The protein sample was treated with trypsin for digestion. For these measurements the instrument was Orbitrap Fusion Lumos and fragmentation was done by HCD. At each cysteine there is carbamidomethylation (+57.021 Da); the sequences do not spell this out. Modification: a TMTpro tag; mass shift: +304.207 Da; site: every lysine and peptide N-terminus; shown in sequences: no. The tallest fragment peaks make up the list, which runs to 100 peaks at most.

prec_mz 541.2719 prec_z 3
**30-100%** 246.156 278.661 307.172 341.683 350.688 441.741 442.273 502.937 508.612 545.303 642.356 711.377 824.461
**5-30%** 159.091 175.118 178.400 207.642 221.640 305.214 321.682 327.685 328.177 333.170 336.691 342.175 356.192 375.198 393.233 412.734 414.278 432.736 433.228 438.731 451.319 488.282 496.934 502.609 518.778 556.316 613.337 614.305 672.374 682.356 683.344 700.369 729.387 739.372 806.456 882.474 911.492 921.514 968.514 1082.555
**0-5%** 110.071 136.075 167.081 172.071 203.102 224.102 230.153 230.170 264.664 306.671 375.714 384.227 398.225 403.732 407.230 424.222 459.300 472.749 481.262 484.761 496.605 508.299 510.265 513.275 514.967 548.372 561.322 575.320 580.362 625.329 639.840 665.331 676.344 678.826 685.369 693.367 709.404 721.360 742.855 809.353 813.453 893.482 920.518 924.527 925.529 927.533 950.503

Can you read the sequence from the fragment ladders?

Neutral precursor mass: 1620.794 Da, from m/z 541.2719 at charge 3+.

Starting from water plus a proton (19.018), the y series reads from the C-terminus:
y1 175.118: +156.100 = R
y2 246.156: +71.038 = A
y3 375.198: +129.042 = E
y4 488.282: +113.084 = L/I
y5 545.303: +57.021 = G
y6 642.356: +97.053 = P
y7 809.353: +166.997 = S(+79.97)
The last y ion falls 812.45 short of MH+, which corresponds to a gap, left open

For the b series, read from the N-terminus and start from a proton (1.007):
b1 442.273: +441.266 = H with the terminal +304.21
b2 556.316: +114.043 = N
b3 613.337: +57.021 = G
b4 700.369: +87.032 = S
b5 813.453: +113.084 = L/I

The matched peptide reads HNGSLS[Phospho]PGLEAR and has a calculated mass of 1620.795 Da. These steps cannot tell L from I.

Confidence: 99%
Matched peaks: 175.118 y1, 246.156 y2, 375.198 y3, 488.282 y4, 545.303 y5, 642.356 y6, 321.682 y6++, 809.353 y7, 442.273 b1, 221.640 b1++, 556.316 b2, 278.661 b2++, 613.337 b3, 307.172 b3++, 700.369 b4, 350.688 b4++, 813.453 b5, 407.230 b5++, 625.329 y6-NH3, 711.377 y7-H3PO4, 356.192 y7-H3PO4++, 824.461 y8-H3PO4, 412.734 y8-H3PO4++, 911.492 y9-H3PO4, 968.514 y10-H3PO4, 484.761 y10-H3PO4++, 1082.555 y11-H3PO4, 682.356 b4-H2O, 683.344 b4-NH3, 341.683 b4-H2O++, 342.175 b4-NH3++, 398.225 b5-H2O++, 882.474 b6-H3PO4, 441.741 b6-H3PO4++, 518.778 b8-H3PO4++, 575.320 b9-H3PO4++, 639.840 b10-H3PO4++, 414.278 a1, 672.374 a4, 508.612 precursor-H3PO4+++, 172.071 NG internal, 110.071 imm. H, 305.214 whole tag